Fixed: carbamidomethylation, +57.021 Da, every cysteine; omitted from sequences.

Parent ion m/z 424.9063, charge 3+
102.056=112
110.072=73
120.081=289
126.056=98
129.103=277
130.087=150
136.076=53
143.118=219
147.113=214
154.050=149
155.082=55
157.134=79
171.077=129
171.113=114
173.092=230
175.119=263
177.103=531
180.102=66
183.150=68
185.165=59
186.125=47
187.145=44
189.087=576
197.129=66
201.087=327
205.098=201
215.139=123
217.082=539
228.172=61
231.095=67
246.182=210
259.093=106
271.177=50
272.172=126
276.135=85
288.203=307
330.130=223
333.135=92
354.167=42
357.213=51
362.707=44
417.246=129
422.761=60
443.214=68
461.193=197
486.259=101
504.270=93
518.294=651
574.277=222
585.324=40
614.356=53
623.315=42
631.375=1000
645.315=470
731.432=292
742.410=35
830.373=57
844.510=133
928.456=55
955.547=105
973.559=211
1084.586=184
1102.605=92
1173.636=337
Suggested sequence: VAEEIVKEEVK
Conf.: 99%
Molecular formula: C56H97N13O20
Theoretical neutral mass: 1271.6973 Da
Precursor mass error: -0.2 ppm
Intensity explained: 30%
Backbone bonds with an ion: 8 of 10
Protein match: Uncharacterized protein (SMACR_01977, A0A8S8ZPR4)
Location: 274-284
Neutral mass: 1271.697 Da
Ion assignments:
- y10, 1173.636
- y6, 731.432
- y1-H2O, 129.103
- int. AEE, 330.130
- a2, 143.118
- y1, 147.113
- y8, 973.559
- y2, 246.182
- y9-H2O, 1084.586
- y1-NH3, 130.087
- y7, 844.510
- b2, 171.113
- immonium E, 102.056
- y8-H2O, 955.547
- y4-H2O, 486.259
- y4, 504.270
- y9, 1102.605
- int. AEEI, 443.214
- y2-H2O, 228.172
- y7++, 422.761
- y5-H2O, 614.356
- y3-H2O, 357.213

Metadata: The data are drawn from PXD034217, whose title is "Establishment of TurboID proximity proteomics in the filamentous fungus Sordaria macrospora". Material from Sordaria macrospora was analysed. The protein sample was treated with trypsin for digestion. Spectra were acquired on Q Exactive HF. The peak lists were processed by MaxQuant, which moves fragments of known charge to their 1+ m/z.